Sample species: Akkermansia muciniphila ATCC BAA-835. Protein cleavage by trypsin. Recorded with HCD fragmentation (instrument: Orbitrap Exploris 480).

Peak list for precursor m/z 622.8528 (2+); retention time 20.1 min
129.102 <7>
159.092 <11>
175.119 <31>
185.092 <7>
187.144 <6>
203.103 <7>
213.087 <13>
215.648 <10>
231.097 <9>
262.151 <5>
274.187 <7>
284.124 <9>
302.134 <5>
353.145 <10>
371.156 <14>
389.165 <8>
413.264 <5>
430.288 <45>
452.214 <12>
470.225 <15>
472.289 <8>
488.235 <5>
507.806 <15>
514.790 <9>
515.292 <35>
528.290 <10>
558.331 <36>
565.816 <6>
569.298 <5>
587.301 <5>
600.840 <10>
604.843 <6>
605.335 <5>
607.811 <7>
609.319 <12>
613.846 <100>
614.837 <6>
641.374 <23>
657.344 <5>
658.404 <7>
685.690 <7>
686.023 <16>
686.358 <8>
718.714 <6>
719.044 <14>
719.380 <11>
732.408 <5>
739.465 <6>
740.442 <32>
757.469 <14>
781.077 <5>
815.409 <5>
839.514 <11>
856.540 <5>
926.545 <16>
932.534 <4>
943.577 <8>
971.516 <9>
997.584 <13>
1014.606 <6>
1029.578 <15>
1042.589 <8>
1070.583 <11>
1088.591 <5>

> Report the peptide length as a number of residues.
Residue count: 11.

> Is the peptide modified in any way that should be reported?
No.

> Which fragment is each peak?
parent-H2O++ 613.846
y3 430.288
y10++ 558.331
y6-NH3 740.442
y1 175.119
y5-NH3 641.374
y8-NH3 926.545
y9++ 507.806
b5-H2O 470.225
b4-H2O 371.156
y6 757.469
b2-H2O 213.087
y9-NH3 997.584
b10 1070.583
y7-NH3 839.514
y4-NH3 528.290
b3-H2O 284.124
b9 971.516
b2 231.097
y8++ 472.289
y8 943.577
b4 389.165
a10 1042.589
y5 658.404
a2 203.103
y2 274.187
y9 1014.606
y6-H2O 739.465
b5 488.235
b8 815.409
y3-NH3 413.264
b6-H2O 569.298
b6 587.301
b3 302.134
y7 856.540

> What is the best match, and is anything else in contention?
{"ETASVVLDRVR": 0.99}